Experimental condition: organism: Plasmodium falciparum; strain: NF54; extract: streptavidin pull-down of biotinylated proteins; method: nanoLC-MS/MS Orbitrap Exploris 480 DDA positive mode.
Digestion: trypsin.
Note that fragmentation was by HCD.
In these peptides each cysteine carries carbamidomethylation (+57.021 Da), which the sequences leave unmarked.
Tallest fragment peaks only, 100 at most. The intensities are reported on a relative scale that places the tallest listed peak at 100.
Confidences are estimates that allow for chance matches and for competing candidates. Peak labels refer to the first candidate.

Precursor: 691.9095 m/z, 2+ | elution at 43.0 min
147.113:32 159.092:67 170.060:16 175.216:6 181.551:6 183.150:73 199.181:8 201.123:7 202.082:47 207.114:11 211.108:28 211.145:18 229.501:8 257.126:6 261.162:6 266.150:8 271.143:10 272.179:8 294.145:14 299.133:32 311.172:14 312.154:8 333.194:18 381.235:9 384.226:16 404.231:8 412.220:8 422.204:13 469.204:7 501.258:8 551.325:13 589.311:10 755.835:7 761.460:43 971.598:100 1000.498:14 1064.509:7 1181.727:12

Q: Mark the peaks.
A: y9 (971.598); int PI-CO (183.150); b2 (202.082); y7 (761.460); y1 (147.113); b3 (299.133); int PI (211.145); a4 (384.226); y5 (551.325); y11 (1181.727); a3 (271.143); y7++ (381.235); b4 (412.220); int SI (201.123); int IF (261.162)

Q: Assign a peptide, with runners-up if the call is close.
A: SNPIPLPIGSIFK [99%]

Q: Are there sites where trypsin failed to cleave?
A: No, none.

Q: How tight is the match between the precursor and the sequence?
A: Taking 691.9057 as the calculated m/z, the error equals +5.4 ppm.